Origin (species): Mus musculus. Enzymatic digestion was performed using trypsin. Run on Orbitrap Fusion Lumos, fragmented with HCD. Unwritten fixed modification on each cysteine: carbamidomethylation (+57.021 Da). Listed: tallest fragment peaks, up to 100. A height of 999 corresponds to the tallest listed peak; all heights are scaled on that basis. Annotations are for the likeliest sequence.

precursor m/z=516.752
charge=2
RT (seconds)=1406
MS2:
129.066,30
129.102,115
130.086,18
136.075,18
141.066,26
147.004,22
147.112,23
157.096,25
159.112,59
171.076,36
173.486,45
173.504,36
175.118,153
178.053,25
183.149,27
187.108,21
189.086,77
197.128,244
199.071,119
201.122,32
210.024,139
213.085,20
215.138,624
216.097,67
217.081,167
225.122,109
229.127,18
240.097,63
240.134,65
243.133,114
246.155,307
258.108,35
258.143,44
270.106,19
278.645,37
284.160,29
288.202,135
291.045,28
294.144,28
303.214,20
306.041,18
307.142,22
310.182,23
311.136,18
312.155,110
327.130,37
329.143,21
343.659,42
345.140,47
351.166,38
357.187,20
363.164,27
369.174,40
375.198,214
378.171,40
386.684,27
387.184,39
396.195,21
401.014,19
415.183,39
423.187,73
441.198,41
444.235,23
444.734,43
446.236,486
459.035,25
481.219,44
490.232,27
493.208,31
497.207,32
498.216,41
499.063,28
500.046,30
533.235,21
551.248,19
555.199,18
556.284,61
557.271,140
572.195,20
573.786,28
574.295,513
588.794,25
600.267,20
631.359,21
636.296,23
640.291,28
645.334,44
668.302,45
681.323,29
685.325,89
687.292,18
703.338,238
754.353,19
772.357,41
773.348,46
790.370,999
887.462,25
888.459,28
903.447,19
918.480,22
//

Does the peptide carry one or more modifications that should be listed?
None to report.

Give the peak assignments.
175.118 y1, 246.155 y2, 375.198 y3, 446.236 y4, 574.295 y5, 703.338 y6, 790.370 y7, 903.447 y8, 243.133 b2, 229.127 y2-NH3, 357.187 y3-H2O, 556.284 y5-H2O, 557.271 y5-NH3, 278.645 y5-H2O^2+, 685.325 y6-H2O, 343.659 y6-NH3^2+, 772.357 y7-H2O, 773.348 y7-NH3, 386.684 y7-H2O^2+, 225.122 b2-H2O, 312.155 b3-H2O, 441.198 b4-H2O, 640.291 b6-H2O, 215.138 a2, 189.086 internal SE-CO, 199.071 internal SE-H2O, 201.122 internal LS, 217.081 internal SE, 240.097 internal EQ-H2O, 258.108 internal EQ, 311.136 internal EQA-H2O, 327.130 internal SEQ-H2O, 329.143 internal EQA, 345.140 internal SEQ

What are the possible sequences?
ELSEQAEAR (confidence 0.99)